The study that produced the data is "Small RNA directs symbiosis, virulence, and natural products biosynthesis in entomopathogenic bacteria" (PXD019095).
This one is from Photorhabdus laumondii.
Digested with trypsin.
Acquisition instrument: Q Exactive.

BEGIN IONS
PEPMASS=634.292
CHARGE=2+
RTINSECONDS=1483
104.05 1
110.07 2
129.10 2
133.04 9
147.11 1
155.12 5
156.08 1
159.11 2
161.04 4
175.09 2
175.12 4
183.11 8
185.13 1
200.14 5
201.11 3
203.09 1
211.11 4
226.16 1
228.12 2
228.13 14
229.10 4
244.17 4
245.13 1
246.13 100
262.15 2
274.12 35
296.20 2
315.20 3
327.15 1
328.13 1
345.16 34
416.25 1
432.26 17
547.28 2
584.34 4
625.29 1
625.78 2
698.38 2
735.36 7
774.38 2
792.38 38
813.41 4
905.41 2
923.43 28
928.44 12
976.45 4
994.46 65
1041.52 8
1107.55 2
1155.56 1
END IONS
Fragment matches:
m/z 175.12: y1 +R
m/z 262.15: y2 +S
m/z 432.26: y4 +GL
m/z 547.28: y5 +D
m/z 735.36: y7 +TS
m/z 792.38: y8 +G
m/z 923.43: y9 +M
m/z 994.46: y10 +A
m/z 1107.55: y11 +I
m/z 274.12: b2 +C[Carbamidomethyl]I
m/z 345.16: b3 +A
m/z 245.13: y2-NH3
m/z 774.38: y8-H2O
m/z 905.41: y9-H2O
m/z 976.45: y10-H2O
m/z 327.15: b3-H2O
m/z 133.04: a1
m/z 246.13: a2
m/z 625.29: precursor-H2O^2
m/z 625.78: precursor-NH3^2
m/z 175.09: int(AM-CO)
m/z 185.13: int(IA)
m/z 203.09: int(AM)
m/z 104.05: imm(M)
Ranking:
1) C[Carbamidomethyl]IAMGTSDGLSR (0.99)
Molecular formula: C49H86N16O19S2
Intensity explained: 78%
Source protein: ATP synthase subunit beta (atpD, Q7NA94)
Location: 54-65
Precursor neutral mass: 1266.569 Da
Looks chimeric with: LNIDDNPATAPK (2+), giving y1 147.11, b2 228.13, y2 244.17, y3 315.20, y4 416.25, y6 584.34, y7 698.38, y8 813.41, y9 928.44, y10 1041.52, y11 1155.56